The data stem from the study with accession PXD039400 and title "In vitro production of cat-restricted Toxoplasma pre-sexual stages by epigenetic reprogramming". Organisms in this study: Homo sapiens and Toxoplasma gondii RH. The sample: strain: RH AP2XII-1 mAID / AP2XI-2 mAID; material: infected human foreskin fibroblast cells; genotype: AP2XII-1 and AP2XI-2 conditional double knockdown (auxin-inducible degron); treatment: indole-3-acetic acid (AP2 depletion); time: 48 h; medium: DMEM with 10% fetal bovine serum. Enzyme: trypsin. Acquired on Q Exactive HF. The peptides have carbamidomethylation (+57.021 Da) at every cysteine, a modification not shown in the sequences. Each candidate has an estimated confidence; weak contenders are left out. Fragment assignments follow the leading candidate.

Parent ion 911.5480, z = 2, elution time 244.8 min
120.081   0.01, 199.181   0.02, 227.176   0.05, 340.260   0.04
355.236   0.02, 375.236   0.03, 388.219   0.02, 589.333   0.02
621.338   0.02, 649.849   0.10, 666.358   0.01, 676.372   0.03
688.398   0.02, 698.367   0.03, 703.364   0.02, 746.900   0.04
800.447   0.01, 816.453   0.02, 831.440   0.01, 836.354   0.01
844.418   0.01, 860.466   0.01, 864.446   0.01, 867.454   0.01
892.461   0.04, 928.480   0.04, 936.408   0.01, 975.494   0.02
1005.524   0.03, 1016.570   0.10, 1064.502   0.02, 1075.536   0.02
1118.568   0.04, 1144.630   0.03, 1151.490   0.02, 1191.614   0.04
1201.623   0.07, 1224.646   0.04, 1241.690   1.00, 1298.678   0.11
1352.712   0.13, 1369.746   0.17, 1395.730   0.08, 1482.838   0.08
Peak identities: 375.236 y3, 589.333 y5, 688.398 y6, 816.453 y7, 1016.570 y9, 1144.630 y10, 1241.690 y11, 621.338 y11++, 1369.746 y12, 1482.838 y13, 227.176 b2, 340.260 b3, 1224.646 y11-NH3, 1352.712 y12-NH3, 676.372 y12-H2O++, 199.181 a2, 355.236 int LIQ
Putative IDs:
  LLLIQPQSLQVVDSIR | near certain, 99%
Molecular formula: C82H144N22O24
Calculated mass: 1821.0724 Da
Precursor mass error: +5.0 ppm
Intensity explained: 68%
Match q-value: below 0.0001